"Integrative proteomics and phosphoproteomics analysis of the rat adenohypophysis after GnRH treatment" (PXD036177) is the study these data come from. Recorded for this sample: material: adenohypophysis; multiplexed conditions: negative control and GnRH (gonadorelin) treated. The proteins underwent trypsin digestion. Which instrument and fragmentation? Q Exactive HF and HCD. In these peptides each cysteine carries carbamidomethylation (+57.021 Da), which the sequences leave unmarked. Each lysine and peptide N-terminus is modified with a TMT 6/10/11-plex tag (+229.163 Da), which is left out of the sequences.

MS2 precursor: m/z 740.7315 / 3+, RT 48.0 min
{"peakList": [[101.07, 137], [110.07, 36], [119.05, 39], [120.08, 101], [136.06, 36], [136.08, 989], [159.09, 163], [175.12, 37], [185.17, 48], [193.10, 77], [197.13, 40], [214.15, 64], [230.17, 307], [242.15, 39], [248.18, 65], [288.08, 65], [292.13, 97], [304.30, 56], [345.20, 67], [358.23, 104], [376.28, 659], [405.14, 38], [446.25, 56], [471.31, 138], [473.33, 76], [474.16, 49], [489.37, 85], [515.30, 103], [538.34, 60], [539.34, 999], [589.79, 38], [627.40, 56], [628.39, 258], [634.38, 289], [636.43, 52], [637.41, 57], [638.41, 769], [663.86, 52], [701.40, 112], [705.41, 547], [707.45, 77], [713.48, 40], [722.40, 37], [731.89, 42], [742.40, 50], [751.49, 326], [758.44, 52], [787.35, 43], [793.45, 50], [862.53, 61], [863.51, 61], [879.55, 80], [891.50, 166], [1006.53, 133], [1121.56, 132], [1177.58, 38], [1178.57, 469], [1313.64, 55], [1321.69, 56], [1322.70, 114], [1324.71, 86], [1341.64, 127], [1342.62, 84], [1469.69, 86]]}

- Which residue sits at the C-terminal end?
  Lysine [K].

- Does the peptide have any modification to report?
  No, there is none to report.

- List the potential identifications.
  QLYAWDDGYQIVYK, secure

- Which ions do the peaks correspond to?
  101.07 (immonium Q), 136.08 (immonium Y), 159.09 (immonium W), 214.15 (int(QI-CO)), 230.17 (tag ion), 242.15 (int(QI)), 288.08 (int(DDG)), 292.13 (int(YQ)), 358.23 (b1), 376.28 (y1), 471.31 (b2), 474.16 (int(WDDG)), 539.34 (y2), 634.38 (b3), 638.41 (y3), 705.41 (b4), 751.49 (y4), 862.53 (y5-NH3), 879.55 (y5), 891.50 (b5), 1006.53 (b6), 1121.56 (b7), 1178.57 (b8), 1313.64 (a9), 1341.64 (b9), 1469.69 (b10)

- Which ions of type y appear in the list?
  y1, y2, y3, y4 and y5.

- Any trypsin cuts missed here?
  No, none.